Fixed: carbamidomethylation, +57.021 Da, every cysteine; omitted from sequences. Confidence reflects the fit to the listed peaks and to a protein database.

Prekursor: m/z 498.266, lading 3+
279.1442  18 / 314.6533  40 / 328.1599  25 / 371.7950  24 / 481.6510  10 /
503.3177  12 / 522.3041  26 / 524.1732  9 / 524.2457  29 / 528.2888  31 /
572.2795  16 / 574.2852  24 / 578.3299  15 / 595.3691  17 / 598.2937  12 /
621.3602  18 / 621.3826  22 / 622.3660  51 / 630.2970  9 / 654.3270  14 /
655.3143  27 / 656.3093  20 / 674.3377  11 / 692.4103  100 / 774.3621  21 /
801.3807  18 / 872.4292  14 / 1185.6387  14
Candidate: SRDVNTQAVFSLR - 90%
Mods: none; Chemical formula: C63H105N21O21; Matched intensity: 41%; Bond coverage: 4 of 12; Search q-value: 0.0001; Observed mass: 1491.776 Da; Stretches of unproven order: S1-N5, T6-Q7, F10-R13
Peaks accounted for:
522.3041 y4
621.3826 y5 +V
692.4103 y6 +A
572.2795 b5
801.3807 b7 +TQ
872.4292 b8 +A
655.3143 b6-H2O
656.3093 b6-NH3
328.1599 b6-H2O²⁺

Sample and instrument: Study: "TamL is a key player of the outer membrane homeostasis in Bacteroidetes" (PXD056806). The sample was taken from Flavobacterium johnsoniae. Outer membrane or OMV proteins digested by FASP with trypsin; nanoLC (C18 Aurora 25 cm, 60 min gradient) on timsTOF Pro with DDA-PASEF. Conditions of this sample: medium: CYE medium. Enzymatic digestion was performed using trypsin. Spectrometer: timsTOF Pro.